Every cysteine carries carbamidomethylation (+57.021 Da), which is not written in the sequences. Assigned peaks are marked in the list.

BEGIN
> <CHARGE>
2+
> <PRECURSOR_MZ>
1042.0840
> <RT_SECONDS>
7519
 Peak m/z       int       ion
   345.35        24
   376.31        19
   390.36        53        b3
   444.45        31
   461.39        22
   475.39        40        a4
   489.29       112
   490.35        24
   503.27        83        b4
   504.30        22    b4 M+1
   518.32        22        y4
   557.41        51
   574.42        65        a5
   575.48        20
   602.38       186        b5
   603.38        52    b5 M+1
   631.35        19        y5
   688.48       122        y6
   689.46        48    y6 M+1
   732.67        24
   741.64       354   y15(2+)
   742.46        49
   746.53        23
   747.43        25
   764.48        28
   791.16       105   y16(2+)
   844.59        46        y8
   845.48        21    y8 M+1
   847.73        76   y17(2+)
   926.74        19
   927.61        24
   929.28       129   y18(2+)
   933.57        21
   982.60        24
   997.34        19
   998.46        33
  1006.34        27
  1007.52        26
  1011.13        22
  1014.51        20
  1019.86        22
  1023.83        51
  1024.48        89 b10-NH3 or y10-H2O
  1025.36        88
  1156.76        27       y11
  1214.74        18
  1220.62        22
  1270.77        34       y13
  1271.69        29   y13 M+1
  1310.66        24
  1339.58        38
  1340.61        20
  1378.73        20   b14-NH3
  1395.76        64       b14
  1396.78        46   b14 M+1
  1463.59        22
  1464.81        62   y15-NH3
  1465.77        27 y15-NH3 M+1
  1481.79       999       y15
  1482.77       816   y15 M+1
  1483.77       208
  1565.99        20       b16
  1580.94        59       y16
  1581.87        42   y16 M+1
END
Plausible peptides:
  LLYLVPNGGNPTGVGLTLER, probability 0.99
Precursor mass error: +2.9 ppm; Explained intensity: 76%; Bonds covered: 10 of 19; Order taken from the database: P6-N7, N10-T12, G13-V14, T17-R20

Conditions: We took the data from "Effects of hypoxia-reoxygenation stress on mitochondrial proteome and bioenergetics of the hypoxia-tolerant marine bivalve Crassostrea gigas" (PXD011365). Sample species: Magallana gigas. Conditions of this sample: material: gill mitochondria; extract: phosphoprotein-enriched mitochondrial proteins. Proteins were cut into peptides with trypsin. The data were collected using CID fragmentation. Fragment tolerance: 0.5 m/z.